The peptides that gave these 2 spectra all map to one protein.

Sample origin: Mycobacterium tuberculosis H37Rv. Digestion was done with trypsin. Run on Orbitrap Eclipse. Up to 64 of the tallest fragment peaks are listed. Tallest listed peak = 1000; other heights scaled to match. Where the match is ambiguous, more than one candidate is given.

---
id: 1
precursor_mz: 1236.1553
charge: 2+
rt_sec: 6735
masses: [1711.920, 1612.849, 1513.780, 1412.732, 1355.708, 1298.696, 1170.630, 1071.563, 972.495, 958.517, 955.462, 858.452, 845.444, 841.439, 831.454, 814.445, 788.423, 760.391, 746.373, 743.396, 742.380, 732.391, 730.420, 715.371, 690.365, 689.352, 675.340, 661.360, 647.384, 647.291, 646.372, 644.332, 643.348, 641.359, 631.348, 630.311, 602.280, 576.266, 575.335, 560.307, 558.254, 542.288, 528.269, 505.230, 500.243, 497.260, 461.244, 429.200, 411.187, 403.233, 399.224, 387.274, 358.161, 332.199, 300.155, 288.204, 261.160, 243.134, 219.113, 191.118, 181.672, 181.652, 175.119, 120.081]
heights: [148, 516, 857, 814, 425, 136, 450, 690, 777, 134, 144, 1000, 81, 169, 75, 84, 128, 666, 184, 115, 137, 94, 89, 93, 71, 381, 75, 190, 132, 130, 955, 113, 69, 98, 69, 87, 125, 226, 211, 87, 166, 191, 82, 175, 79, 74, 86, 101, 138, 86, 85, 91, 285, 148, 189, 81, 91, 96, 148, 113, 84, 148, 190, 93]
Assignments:
ion	m/z
y1	175.119
y2	288.204
y3	387.274
y5	575.335
y6	646.372
y8	858.452
y9	972.495
y10	1071.563
y11	1170.630
y12	1298.696
y13	1355.708
y14	1412.732
y15	1513.780
y16	1612.849
y17	1711.920
b2	219.113
b3	332.199
b4	461.244
b5	576.266
b6	689.352
b7	760.391
b9	958.517
y7-H2O	743.396
y9-NH3	955.462
b5-H2O	558.254
b7-H2O	742.380
b8-H2O	841.439
a2	191.118
a6	661.360
a7	732.391
int(LE)	243.134
int(FL)	261.160
int(DLA)	300.155
int(LED)	358.161
int(DLAV)	399.224
int(EDLA)	429.200
int(FLED)	505.230
immonium F	120.081
ID: AFLEDLAVVTGGQVVNPDAGMVLR
Posterior probability: 99%

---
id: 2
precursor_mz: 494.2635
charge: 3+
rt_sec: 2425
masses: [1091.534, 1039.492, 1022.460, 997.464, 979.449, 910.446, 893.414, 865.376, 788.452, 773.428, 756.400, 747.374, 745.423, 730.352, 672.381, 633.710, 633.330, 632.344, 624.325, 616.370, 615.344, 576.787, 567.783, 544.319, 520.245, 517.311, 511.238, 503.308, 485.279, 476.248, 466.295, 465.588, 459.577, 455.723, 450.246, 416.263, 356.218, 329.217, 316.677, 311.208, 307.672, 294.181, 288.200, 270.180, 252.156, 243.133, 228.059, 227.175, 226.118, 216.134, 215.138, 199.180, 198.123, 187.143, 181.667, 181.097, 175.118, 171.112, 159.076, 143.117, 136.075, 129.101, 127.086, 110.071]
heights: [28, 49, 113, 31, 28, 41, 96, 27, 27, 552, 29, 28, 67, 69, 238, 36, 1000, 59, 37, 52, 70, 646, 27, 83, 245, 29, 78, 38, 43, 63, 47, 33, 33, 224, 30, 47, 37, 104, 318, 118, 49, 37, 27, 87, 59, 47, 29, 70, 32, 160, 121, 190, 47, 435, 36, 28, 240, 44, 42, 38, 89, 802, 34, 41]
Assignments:
ion	m/z
y1	175.118
y4	503.308
y4(2+)	252.156
y5	632.344
y5(2+)	316.677
y6	747.374
y7	910.446
y7(2+)	455.723
y8	1039.492
y8(2+)	520.245
y9(2+)	576.787
y10(2+)	633.330
b2	216.134
b3	329.217
y5-H2O(2+)	307.672
y6-NH3	730.352
y7-NH3	893.414
y8-NH3	1022.460
y8-H2O(2+)	511.238
y9-H2O(2+)	567.783
y10-H2O(2+)	624.325
b2-H2O	198.123
b3-H2O	311.208
int(LI-CO)	199.180
int(LI)	227.175
int(IE)	243.133
int(LIE)	356.218
immonium Y	136.075
ID: SKLIEYDETARR
Posterior probability: 99%
Likely also present: TLTGAQQLR/2 at m/z 494.28, with b2 215.138, y3 416.263, y4 544.319, y6 672.381, y7 773.428

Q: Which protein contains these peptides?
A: Chaperonin GroEL 1 (groEL1, P9WPE9).

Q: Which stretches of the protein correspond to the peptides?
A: SKLIEYDETARR (2-13), AFLEDLAVVTGGQVVNPDAGMVLR (285-308).

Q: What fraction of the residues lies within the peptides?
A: Residues covered: 36; residues in the protein: 539; coverage: 7%.